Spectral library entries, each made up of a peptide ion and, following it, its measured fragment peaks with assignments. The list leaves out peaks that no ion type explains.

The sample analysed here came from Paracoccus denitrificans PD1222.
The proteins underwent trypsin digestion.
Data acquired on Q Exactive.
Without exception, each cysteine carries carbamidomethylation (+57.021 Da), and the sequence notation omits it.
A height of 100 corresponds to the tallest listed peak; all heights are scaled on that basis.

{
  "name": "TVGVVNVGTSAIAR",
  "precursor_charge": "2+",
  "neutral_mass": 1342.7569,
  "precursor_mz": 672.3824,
  "moz": [173.129, 175.119, 201.123, 240.134, 256.168, 258.145, 329.218, 339.203, 357.214, 517.314, 618.361, 675.379, 774.446, 888.489, 987.559, 1086.628, 1143.648],
  "RelativeIntensity": [100, 61, 56, 9, 13, 75, 36, 15, 33, 8, 11, 94, 30, 76, 78, 7, 42],
  "annotation": ["a2", "y1", "b2", "b3-H2O", "int VGV", "b3", "a4", "b4-H2O", "b4", "y5", "y6", "y7", "y8", "y9", "y10", "y11", "y12"]
}
How sure: 0.90

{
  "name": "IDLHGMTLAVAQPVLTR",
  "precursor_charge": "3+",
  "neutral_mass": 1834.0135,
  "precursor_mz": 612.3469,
  "moz": [143.118, 157.134, 169.134, 171.113, 175.119, 185.129, 185.165, 197.129, 200.103, 201.124, 213.160, 215.139, 276.167, 293.191, 348.215, 389.250, 476.751, 479.261, 536.287, 568.349, 585.373, 667.327, 696.398, 713.431, 750.360, 767.445, 768.376, 784.468, 863.445, 881.448, 883.543, 934.491, 952.493, 1051.564, 1122.601],
  "RelativeIntensity": [9, 2, 7, 11, 18, 2, 18, 8, 7, 5, 8, 6, 4, 11, 7, 11, 3, 3, 3, 2, 100, 4, 9, 17, 9, 7, 7, 25, 6, 10, 3, 3, 38, 8, 2],
  "annotation": ["int AV-CO", "int LA-CO", "int PV-CO", "int AV", "y1", "int LA", "int VL-CO", "int PV", "int AQ", "a2", "int VL", "int TL", "y2", "y5++", "y6-H2O++", "y3", "b9++", "b4", "b5", "y5-NH3", "y5", "b6", "y6-NH3", "y6", "b7-H2O", "y7-NH3", "b7", "y7", "b8-H2O", "b8", "y8", "b9-H2O", "b9", "b10", "b11"]
}
How sure: 0.99

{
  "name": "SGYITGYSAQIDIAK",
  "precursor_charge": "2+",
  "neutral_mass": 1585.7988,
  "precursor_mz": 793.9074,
  "moz": [129.103, 130.087, 136.076, 147.113, 187.144, 201.123, 215.140, 218.151, 249.160, 277.156, 280.130, 308.124, 331.235, 393.215, 409.174, 421.208, 428.215, 446.263, 522.256, 559.348, 758.444, 845.472, 1008.540, 1065.557, 1166.606, 1279.694],
  "RelativeIntensity": [15, 2, 100, 4, 2, 2, 7, 9, 6, 2, 4, 71, 6, 6, 3, 3, 2, 9, 6, 7, 9, 17, 10, 31, 39, 6],
  "annotation": ["y1-H2O", "y1-NH3", "Y immonium", "y1", "int IT-CO", "y2-NH3", "int IT", "y2", "int YI-CO", "int YI", "a3", "b3", "y3", "a4", "int TGYS", "b4", "int AQID", "y4", "b5", "y5", "y7", "y8", "y9", "y10", "y11", "y12"]
}
How sure: 0.99

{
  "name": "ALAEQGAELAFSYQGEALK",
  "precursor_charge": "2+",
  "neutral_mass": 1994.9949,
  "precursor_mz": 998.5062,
  "moz": [147.113, 157.134, 173.092, 185.129, 201.087, 240.098, 256.166, 257.124, 258.109, 260.197, 311.135, 314.172, 329.146, 331.234, 357.215, 385.206, 386.166, 442.229, 485.276, 495.258, 513.268, 517.299, 553.262, 570.288, 624.300, 641.330, 645.355, 752.358, 770.364, 808.423, 883.452, 895.452, 1042.521, 1113.559, 1226.648, 1355.686, 1426.722, 1483.742, 1594.788, 1611.806, 1612.812],
  "RelativeIntensity": [10, 44, 13, 81, 61, 15, 62, 13, 28, 12, 13, 15, 32, 26, 13, 27, 19, 11, 5, 6, 20, 42, 17, 13, 6, 15, 24, 6, 23, 24, 10, 78, 83, 100, 64, 49, 29, 68, 22, 12, 14],
  "annotation": ["y1", "a2", "int AE-CO", "b2", "int AE", "int EQ-H2O", "b3", "int QGA", "int EQ", "y2", "int AEQ-H2O", "int LAE", "int AEQ", "y3", "a4", "b4", "int AEQG", "int LAEQ", "a5", "b5-H2O", "b5", "y5", "b6-NH3", "b6", "b7-NH3", "b7", "y6", "b8-H2O", "b8", "y7", "b9", "y8", "y9", "y10", "y11", "y12", "y13", "y14", "y15-NH3", "y15", "y15 M+1"]
}
How sure: 0.99